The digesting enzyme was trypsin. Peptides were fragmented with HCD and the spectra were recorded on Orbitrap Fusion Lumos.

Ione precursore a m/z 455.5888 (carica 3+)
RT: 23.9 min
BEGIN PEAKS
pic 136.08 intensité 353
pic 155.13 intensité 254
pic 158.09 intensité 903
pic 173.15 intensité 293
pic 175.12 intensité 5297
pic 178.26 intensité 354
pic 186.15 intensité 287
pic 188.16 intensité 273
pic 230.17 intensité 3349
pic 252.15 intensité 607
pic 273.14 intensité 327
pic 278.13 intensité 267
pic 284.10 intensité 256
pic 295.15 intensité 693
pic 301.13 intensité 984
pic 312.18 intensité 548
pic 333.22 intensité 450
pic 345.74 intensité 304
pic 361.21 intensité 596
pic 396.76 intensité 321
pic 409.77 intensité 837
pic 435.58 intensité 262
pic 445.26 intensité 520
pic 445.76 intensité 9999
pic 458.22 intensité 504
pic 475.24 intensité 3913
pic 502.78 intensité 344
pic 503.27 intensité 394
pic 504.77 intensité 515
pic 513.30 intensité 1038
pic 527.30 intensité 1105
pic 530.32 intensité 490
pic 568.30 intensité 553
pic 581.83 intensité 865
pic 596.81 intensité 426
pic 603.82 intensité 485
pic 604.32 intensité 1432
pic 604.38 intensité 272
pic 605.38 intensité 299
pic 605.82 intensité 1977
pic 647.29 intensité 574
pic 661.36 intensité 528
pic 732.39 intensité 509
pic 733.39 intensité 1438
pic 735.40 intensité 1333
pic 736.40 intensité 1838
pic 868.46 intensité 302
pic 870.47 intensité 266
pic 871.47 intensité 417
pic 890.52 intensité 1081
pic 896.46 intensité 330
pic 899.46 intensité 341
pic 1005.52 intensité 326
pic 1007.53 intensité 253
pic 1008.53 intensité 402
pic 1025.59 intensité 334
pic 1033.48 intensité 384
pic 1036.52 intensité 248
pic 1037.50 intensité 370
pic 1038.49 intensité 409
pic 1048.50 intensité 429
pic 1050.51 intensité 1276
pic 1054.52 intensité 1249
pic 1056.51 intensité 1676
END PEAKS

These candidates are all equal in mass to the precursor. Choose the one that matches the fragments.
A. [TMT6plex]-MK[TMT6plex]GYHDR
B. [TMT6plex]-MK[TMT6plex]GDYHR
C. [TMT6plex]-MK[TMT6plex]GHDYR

Candidate B. The b and y ion matches total 4 for A, 9 for B and 4 for C.

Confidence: 99%
Explained peaks:
m/z 175.12: y1+
m/z 312.18: y2+
m/z 475.24: y3+
m/z 647.29: y5+
m/z 502.78: y6++
m/z 361.21: b1+
m/z 890.52: b4+
m/z 445.76: b4++
m/z 527.30: b5++
m/z 158.09: y1-NH3+
m/z 295.15: y2-NH3+
m/z 458.22: y3-NH3+
m/z 333.22: a1+
m/z 273.14: int(YH-CO)
m/z 301.13: int(YH)
m/z 530.32: int(K[TMT6plex]GD)
m/z 136.08: Imm-Y
m/z 230.17: whole tag